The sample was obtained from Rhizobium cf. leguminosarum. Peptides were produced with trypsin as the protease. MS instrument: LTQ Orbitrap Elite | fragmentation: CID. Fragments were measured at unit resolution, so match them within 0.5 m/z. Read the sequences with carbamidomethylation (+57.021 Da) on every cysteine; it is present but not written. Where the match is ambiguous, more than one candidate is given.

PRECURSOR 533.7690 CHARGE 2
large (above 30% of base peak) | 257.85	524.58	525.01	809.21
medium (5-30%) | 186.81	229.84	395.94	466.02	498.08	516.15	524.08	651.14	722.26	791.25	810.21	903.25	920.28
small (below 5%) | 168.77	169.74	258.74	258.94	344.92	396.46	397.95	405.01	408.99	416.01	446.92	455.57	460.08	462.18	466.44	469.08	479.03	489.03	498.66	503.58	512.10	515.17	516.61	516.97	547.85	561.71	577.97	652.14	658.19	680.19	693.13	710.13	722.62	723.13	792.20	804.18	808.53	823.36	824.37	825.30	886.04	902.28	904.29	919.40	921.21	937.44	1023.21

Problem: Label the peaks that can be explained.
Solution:
mz,ion
229.84,a(2)
257.85,b(2)
344.92,b(3)
395.94,y(7)-18^2+
397.95,b(4)-18
405.01,y(7)^2+
408.99,y(3)
416.01,b(4)
498.08,y(8)^2+
512.10,b(5)-18
524.58,precursor-18^2+
651.14,y(5)
652.14,y(5) isotope
658.19,b(6)
722.26,y(6)
791.25,y(7)-18
809.21,y(7)
810.21,y(7) isotope
902.28,b(8)-18
903.25,b(8)-17
904.29,b(8)-17 isotope
920.28,b(8)
921.21,b(8) isotope

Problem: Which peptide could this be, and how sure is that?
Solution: AWSANQYVK (confidence 99%)

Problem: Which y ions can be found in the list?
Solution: y3, y5, y6, y7 and y8.

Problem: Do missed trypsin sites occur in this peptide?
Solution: Missed cleavages: none.

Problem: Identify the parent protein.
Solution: Trans-aconitate 2-methyltransferase (tam, A0A154INB5, Rhizobium leguminosarum), residues 2 to 10 (other genes whose proteins hold it: 1).

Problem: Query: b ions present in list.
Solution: b2, b3, b4, b6 and b8.